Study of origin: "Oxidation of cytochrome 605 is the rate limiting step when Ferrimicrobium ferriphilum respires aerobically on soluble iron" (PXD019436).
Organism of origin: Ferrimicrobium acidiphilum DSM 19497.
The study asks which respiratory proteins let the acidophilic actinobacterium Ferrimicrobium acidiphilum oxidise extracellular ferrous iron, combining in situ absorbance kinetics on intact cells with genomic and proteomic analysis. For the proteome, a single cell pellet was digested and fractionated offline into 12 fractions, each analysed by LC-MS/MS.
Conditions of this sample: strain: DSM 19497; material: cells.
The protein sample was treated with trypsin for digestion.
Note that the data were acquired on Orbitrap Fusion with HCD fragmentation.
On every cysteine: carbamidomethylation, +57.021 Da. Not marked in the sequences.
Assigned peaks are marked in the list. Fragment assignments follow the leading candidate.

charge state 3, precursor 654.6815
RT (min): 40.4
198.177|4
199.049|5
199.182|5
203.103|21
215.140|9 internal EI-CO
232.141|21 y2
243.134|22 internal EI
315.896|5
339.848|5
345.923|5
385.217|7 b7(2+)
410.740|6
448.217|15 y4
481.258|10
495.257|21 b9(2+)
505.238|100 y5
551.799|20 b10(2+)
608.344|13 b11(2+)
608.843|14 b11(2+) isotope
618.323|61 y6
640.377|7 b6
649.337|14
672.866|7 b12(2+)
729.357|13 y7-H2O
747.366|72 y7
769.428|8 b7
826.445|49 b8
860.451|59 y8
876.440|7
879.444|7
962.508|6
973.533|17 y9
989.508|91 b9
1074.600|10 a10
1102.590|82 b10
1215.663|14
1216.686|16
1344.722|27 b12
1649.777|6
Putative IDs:
1) RIGAEIEGYLLELGTDGR 0.99
Modifications: none
Molecular formula: C85H140N24O29
Precursor error: +0.4 ppm
Species: Ferrimicrobium acidiphilum